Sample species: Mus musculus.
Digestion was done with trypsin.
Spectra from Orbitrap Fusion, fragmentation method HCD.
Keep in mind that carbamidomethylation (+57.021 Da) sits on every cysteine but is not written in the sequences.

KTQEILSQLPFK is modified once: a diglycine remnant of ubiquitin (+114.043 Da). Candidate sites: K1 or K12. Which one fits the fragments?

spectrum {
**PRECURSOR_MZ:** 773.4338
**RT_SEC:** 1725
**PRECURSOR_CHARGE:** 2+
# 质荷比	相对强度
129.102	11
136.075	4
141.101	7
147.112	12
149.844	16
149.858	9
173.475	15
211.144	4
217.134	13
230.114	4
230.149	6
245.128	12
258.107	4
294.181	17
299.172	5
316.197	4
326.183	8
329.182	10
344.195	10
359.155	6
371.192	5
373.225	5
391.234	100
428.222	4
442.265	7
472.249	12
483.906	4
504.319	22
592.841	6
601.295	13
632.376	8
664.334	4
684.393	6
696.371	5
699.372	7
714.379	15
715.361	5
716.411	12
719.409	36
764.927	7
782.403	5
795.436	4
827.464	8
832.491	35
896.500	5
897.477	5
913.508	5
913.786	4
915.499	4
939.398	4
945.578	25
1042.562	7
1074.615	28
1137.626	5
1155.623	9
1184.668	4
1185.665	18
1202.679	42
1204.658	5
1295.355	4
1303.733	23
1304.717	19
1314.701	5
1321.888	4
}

The modified residue is K1: K[GG]TQEILSQLPFK. Putting the modification on K1 matches y3 at 391.234, y6 at 719.409 and y10 at 1202.679; putting it on K12 does not.

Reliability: confident, 99%
Annotated peaks: y1-18 (129.102), y1 (147.112), int LP (211.144), int PF-28 (217.134), int TQ (230.114), int PF (245.128), int QE (258.107), y2 (294.181), a2 (316.197), b2-18 (326.183), int LSQ (329.182), b2 (344.195), int TQE (359.155), int QEI (371.192), y3-18 (373.225), y3 (391.234), int ILSQ (442.265), b3 (472.249), y4 (504.319), y10-18^2+ (592.841), b4 (601.295), y5 (632.376), b5-18 (696.371), b5 (714.379), y6 (719.409), precursor-17^2+ (764.927), b6 (827.464), y7 (832.491), b7-17 (897.477), y8 (945.578), b8 (1042.562), y9 (1074.615), b9-18 (1137.626), b9 (1155.623), y10-18 (1184.668), y10-17 (1185.665), y10 (1202.679), y11 (1303.733)